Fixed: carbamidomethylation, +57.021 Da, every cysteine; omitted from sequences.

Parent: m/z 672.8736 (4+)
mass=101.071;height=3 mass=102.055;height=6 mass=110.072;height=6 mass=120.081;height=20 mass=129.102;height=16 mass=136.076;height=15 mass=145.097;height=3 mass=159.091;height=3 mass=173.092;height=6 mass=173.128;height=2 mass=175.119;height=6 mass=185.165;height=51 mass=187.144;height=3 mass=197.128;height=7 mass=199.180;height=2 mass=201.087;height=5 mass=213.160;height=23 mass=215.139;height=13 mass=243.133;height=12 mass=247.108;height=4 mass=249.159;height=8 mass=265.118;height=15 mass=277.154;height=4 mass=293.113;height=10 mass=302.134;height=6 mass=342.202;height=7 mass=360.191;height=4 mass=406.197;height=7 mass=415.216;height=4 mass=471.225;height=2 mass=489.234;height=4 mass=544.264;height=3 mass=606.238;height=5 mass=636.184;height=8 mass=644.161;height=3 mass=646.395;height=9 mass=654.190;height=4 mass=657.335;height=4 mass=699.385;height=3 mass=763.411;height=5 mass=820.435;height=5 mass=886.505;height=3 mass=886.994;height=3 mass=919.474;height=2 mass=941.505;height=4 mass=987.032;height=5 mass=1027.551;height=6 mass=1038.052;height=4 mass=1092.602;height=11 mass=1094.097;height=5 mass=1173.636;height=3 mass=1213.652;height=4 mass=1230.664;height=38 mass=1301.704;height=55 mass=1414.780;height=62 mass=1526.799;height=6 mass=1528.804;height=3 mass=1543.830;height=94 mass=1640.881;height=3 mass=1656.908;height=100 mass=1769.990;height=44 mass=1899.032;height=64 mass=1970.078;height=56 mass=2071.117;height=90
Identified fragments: y1 (175.119), y5 (646.395), y10 (1173.636), y11 (1230.664), y12 (1301.704), y13 (1414.780), y14 (1543.830), y15 (1656.908), y16 (1769.990), y17 (1899.032), y18 (1970.078), y19 (2071.117), y20^2+ (1092.602), b2 (213.160), b3 (342.202), b8 (919.474), y11-17 (1213.652), y13-17^2+ (699.385), y14-17 (1526.799), y14-18^2+ (763.411), y15-17^2+ (820.435), y17-17^2+ (941.505), y19-17^2+ (1027.551), a2 (185.165), TA-28 internal (145.097), TA internal (173.092), LT-28 internal (187.144), LT-18 internal (197.128), AE internal (201.087), LT internal (215.139), LE internal (243.133), YL-28 internal (249.159), EY-28 internal (265.118), YL internal (277.154), EY internal (293.113), TAE internal (302.134), LEY internal (406.197), LTAE internal (415.216), imm(E) (102.055), imm(Y) (136.076)
Best hit: VLEYLTAEILELAGNAARDNKKTR, 0.99
PTMs: none; Matched intensity: 88%; Cleavages seen: 15 of 23; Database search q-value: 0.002; Observed mass: 2687.465 Da; Order not fixed by the main ion series: V1-L2, N15-D19, N20-T23

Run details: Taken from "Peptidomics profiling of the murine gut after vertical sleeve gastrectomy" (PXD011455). Taxonomy: Mus musculus. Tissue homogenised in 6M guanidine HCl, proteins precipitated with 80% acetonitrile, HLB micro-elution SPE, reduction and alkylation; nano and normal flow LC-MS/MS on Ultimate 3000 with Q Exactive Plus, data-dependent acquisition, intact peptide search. Sample conditions: extract: 80% acetonitrile supernatant, HLB solid phase extraction, reduced and alkylated peptides. No protease step here; the peptides were measured undigested.